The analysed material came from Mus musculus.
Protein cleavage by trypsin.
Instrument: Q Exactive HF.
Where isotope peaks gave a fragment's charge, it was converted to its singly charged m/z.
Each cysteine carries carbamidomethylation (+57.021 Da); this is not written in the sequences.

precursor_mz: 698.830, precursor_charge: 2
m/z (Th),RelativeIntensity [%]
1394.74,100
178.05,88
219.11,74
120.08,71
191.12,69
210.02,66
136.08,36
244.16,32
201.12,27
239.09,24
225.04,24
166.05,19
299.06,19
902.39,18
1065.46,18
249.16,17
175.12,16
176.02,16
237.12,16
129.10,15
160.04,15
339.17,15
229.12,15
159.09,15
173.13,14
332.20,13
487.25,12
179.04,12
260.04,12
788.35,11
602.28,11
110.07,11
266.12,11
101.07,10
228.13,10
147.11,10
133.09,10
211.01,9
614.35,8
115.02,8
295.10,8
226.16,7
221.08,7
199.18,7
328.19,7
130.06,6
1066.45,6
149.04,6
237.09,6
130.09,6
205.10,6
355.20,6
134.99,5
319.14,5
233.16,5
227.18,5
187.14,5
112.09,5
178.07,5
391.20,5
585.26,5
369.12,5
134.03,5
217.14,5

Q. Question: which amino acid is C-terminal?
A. Lysine (K)

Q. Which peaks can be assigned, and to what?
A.
147.11 y(1)
244.16 y(2)
487.25 y(4)
602.28 y(5)
788.35 y(6)
1065.46 y(8)
219.11 b(2)
332.20 b(3)
129.10 y(1)-H2O
130.09 y(1)-NH3
226.16 y(2)-H2O
355.20 y(3)-H2O
191.12 a(2)
391.20 internal LYN
120.08 imm. F
136.08 imm. Y
159.09 imm. W

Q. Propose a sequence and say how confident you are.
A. AFLYNWDNEPK [secure, 99%]

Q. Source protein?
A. Acrosomal protein KIAA1210 (Kiaa1210, E9Q0C6), residues 1282 to 1292.

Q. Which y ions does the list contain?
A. y1, y2, y4, y5, y6 and y8.